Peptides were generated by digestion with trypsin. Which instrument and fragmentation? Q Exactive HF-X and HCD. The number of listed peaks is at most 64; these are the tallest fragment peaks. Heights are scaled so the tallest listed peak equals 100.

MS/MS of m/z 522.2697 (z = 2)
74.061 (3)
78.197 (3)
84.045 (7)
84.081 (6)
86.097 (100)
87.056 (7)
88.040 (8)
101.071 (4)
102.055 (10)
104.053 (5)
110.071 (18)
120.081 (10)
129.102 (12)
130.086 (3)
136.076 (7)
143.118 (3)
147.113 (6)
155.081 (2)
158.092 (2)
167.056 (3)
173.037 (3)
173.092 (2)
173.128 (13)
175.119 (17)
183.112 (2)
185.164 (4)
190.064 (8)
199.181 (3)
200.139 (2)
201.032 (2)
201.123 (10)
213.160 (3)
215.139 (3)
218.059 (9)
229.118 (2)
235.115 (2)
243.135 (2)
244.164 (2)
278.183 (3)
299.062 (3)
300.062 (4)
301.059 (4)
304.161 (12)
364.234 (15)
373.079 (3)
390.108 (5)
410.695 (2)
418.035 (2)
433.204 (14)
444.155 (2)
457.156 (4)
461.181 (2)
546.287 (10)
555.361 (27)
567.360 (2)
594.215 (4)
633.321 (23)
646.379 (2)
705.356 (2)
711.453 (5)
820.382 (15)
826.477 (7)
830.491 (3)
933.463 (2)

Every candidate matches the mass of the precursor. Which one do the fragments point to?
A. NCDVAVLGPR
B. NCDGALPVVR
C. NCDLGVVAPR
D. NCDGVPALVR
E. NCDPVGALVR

It's D: NCDGVPALVR. Matched b and y ion counts: 4 for A, 5 for B, 4 for C, 7 for D and 4 for E.

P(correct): 99%
Peak assignments: 86.097 is immonium L/I, 555.361 is y(5)+, 175.119 is y(1)+, 218.059 is b(2)+, 190.064 is a(2)+, 88.040 is immonium D, 826.477 is y(8)+, 87.056 is a(1)+, 711.453 is y(7)+, 390.108 is b(4)+, 185.164 is internal LV-CO, 278.183 is y(5)++, 373.079 is b(4)-NH3+, 213.160 is internal LV, 201.032 is b(2)-NH3+, 158.092 is y(1)-NH3+
Probable co-eluting peptide: LIHPDEDISLEER, 3+, precursor 522.60. Ions: 304.161 is y(2)+, 364.234 is b(3)+, 433.204 is y(3)+, 546.287 is y(4)+, 633.321 is y(5)+, 705.356 is b(6)+, 820.382 is b(7)+, 933.463 is b(8)+